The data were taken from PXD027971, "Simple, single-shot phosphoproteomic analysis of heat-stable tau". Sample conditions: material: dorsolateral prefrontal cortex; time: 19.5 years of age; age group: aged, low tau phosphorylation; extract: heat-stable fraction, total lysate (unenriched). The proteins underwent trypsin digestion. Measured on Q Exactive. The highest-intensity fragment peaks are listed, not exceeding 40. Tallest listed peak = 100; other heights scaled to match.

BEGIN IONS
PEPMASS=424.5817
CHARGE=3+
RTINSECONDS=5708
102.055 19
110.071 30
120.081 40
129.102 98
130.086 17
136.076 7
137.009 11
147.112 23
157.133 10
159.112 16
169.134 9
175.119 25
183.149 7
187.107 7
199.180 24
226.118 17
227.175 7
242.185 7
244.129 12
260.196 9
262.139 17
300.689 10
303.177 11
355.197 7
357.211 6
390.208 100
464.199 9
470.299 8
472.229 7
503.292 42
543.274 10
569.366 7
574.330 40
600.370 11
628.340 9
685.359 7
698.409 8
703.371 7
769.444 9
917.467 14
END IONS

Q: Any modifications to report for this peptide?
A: Negative.

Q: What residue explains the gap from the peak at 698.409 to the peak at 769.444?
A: Between the peaks lies a gap of 71.035, matching alanine (A), for which the residue mass is 71.037.

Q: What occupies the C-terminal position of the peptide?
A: Arginine, R.

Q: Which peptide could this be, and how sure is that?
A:
- LLKDVEALSQR, 99%

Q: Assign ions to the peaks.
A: 102.055 is imm(E) | 169.134 is b3-H2O^2+ | 175.119 is y1 | 199.180 is a2 | 227.175 is b2 | 242.185 is internal LK | 244.129 is internal KD | 303.177 is y2 | 357.211 is internal LKD | 390.208 is y3 | 470.299 is b4 | 503.292 is y4 | 569.366 is b5 | 574.330 is y5 | 685.359 is y6-H2O | 698.409 is b6 | 703.371 is y6 | 769.444 is b7 | 917.467 is y8

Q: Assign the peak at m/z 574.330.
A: You are looking at y5 at m/z 574.330, which corresponds to the last 5 residues (ALSQR), charge 1+.